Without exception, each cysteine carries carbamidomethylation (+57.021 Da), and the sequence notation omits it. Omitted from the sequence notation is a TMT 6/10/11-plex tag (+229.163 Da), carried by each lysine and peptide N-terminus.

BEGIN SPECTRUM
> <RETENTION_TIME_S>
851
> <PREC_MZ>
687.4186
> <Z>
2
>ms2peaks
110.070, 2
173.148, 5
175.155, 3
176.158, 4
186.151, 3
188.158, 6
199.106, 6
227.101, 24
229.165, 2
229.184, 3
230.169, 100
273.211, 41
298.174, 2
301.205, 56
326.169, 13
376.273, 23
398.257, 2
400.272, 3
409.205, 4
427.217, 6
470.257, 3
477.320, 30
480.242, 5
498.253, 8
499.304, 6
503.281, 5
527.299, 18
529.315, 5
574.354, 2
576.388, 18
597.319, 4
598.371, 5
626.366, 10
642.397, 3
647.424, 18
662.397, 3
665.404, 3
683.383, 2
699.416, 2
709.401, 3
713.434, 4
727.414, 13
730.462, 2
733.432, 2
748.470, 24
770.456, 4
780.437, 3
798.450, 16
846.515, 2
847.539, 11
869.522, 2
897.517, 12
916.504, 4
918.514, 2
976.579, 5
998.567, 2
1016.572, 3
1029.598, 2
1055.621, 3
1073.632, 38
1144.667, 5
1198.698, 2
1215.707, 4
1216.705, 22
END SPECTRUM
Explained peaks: 199.106 is int PE-CO | 227.101 is int PE | 230.169 is cleaved tag | 273.211 is a1 | 301.205 is b1 | 326.169 is int PEV | 376.273 is y1 | 398.257 is b2 | 427.217 is int PEVT | 477.320 is y2 | 498.253 is int PEVTA | 499.304 is a3 | 527.299 is b3 | 576.388 is y3 | 597.319 is int PEVTAV | 598.371 is a4 | 626.366 is b4 | 647.424 is y4 | 699.416 is a5 | 709.401 is b5-H2O | 727.414 is b5 | 730.462 is y5-H2O | 748.470 is y5 | 770.456 is a6 | 780.437 is b6-H2O | 798.450 is b6 | 847.539 is y6 | 869.522 is a7 | 897.517 is b7 | 976.579 is y7 | 998.567 is b8 | 1055.621 is y8-H2O | 1073.632 is y8
Candidates, best first:
1. APEVTAVTK (99%)
PTMs: only the fixed ones; Precursor mass error: -7.6 ppm; Share of listed intensity explained: 81%; Bond coverage: 8 of 8

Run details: The protease here was trypsin. Fragmented by HCD.